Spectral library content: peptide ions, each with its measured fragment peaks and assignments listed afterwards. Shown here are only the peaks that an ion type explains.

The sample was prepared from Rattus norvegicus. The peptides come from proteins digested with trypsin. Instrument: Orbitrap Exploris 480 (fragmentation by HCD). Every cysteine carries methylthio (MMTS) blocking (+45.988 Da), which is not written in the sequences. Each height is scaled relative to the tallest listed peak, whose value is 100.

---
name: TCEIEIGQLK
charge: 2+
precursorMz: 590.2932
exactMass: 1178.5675
mass: [129.102, 130.086, 147.113, 223.057, 251.052, 260.198, 371.230, 380.094, 445.278, 558.362, 669.397, 687.406, 800.487, 929.533]
height: [45, 23, 54, 100, 65, 21, 17, 43, 58, 44, 18, 83, 82, 87]
label: ["y1-H2O", "y1-NH3", "y1", "a2", "b2", "y2", "y3-NH3", "b3", "y4", "y5", "y6-H2O", "y6", "y7", "y8"]
Probability: 0.99

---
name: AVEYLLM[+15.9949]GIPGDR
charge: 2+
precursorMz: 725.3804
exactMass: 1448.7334
mass: [136.076, 143.118, 155.081, 171.113, 175.119, 265.119, 293.112, 300.155, 435.225, 444.220, 463.220, 576.303, 614.326, 697.363, 716.375, 761.362, 810.450, 874.446, 893.446, 923.530, 987.527, 1086.594, 1150.594, 1215.636, 1279.635]
height: [12, 34, 7, 38, 23, 6, 7, 27, 7, 100, 14, 12, 38, 15, 7, 35, 23, 45, 8, 10, 25, 8, 14, 6, 14]
label: ["imm Y", "a2", "internal PG", "b2", "y1", "internal EY-CO", "internal EY", "b3", "a4", "y4", "b4", "b5", "y6", "y7-CH4SO", "precursor-H2O 2+", "y7", "y8-CH4SO", "y8", "b8", "y9-CH4SO", "y9", "y10-CH4SO", "y10", "y11-CH4SO", "y11"]
Probability: 0.99

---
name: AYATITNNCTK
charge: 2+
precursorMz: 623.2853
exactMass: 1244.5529
mass: [129.102, 130.086, 136.076, 145.097, 147.113, 173.092, 187.144, 207.113, 215.140, 235.108, 306.145, 389.183, 497.227, 625.241, 726.289, 839.375, 940.425, 1011.460]
height: [36, 15, 62, 11, 29, 19, 23, 100, 24, 71, 16, 17, 10, 17, 65, 36, 46, 59]
label: ["y1-H2O", "y1-NH3", "imm Y", "internal AT-CO", "y1", "internal AT", "internal TI-CO", "a2", "internal TI", "b2", "b3", "b4-H2O", "y9-H2O 2+", "y5", "y6", "y7", "y8", "y9"]
Probability: 0.99

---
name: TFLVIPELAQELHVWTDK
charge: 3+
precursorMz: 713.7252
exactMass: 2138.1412
mass: [110.071, 120.081, 129.102, 147.113, 159.092, 185.164, 199.108, 213.160, 221.128, 227.102, 233.165, 249.123, 261.161, 262.140, 340.186, 344.198, 360.229, 362.207, 411.226, 461.276, 539.280, 549.267, 648.336, 670.358, 734.876, 783.401, 785.391, 839.943, 898.486, 1027.515, 1155.579, 1226.624, 1339.698, 1565.802]
height: [6, 46, 6, 12, 8, 16, 5, 22, 70, 16, 6, 56, 6, 4, 13, 4, 4, 38, 6, 15, 5, 13, 7, 8, 6, 100, 12, 30, 6, 10, 9, 14, 8, 16]
label: ["imm H", "imm F", "y1-H2O", "y1", "imm W", "internal LV-CO", "internal PE-CO", "internal LV", "a2", "internal PE", "internal FL-CO", "b2", "internal FL", "y2", "internal IPE", "b3-H2O", "internal FLV", "b3", "internal PELA", "b4", "internal PELAQ", "y4", "y5", "y11 2+", "y12 2+", "y13 2+", "y6", "y14 2+", "y7", "y8", "y9", "y10", "y11", "y13"]
Probability: 0.99

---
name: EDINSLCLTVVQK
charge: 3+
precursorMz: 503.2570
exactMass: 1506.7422
mass: [129.102, 130.087, 147.113, 173.128, 184.073, 187.145, 201.123, 202.082, 215.140, 227.068, 228.134, 235.093, 245.076, 257.162, 258.144, 263.090, 275.172, 297.158, 300.194, 314.210, 315.169, 327.205, 340.152, 358.165, 374.239, 428.252, 472.206, 473.308, 541.224, 559.236, 574.356, 687.440, 836.434]
height: [15, 8, 23, 33, 6, 10, 27, 19, 6, 7, 34, 33, 16, 21, 34, 9, 34, 9, 6, 6, 13, 8, 10, 12, 63, 6, 7, 42, 51, 43, 100, 47, 73]
label: ["y1-H2O", "y1-NH3", "y1", "internal SL-CO", "internal NS-H2O", "internal LT-CO", "internal SL", "internal NS", "internal LT", "b2-H2O", "internal IN", "internal LC-CO", "b2", "y2-H2O", "y2-NH3", "internal LC", "y2", "internal INS-H2O", "internal TVV", "internal LTV", "internal INS", "internal VVQ", "b3-H2O", "b3", "y3", "internal INSL", "b4", "y4", "b5-H2O", "b5", "y5", "y6", "y7"]
Probability: 0.99